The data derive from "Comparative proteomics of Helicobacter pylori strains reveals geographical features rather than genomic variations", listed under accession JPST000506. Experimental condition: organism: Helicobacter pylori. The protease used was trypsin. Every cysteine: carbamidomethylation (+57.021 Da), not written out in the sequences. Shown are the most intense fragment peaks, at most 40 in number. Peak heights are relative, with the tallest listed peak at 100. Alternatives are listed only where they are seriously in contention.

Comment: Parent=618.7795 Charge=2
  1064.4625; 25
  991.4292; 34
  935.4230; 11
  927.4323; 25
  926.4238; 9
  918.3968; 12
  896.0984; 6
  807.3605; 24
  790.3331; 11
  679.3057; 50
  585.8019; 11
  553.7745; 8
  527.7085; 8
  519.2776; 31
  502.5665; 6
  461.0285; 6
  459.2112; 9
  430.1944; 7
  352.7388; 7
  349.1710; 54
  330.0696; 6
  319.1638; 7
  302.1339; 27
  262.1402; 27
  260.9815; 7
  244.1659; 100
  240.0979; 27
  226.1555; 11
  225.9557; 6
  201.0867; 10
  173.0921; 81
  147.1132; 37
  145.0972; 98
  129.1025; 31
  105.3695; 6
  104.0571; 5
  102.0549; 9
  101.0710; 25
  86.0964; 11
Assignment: TAEQQCGISDK
ID confidence: 0.99
Modifications: only the fixed ones; Calculated monoisotopic mass: 1235.5452 Da; Precursor mass error: -0.6 ppm; Cleavages seen: 8 of 10; Order not fixed by the main ion series: T1-A2, G7-I8
Marked peaks:
imm(L/I)	86.0964
imm(Q)	101.0710
imm(E)	102.0549
y1-H2O	129.1025
a2	145.0972
y1	147.1132
b2	173.0921
internal AE	201.0867
y2	262.1402
b3	302.1339
y3	349.1710
b4	430.1944
y8-H2O 2+	459.2112
y5	519.2776
y6	679.3057
y7-NH3	790.3331
y7	807.3605
y8-NH3	918.3968
y8	935.4230
y9	1064.4625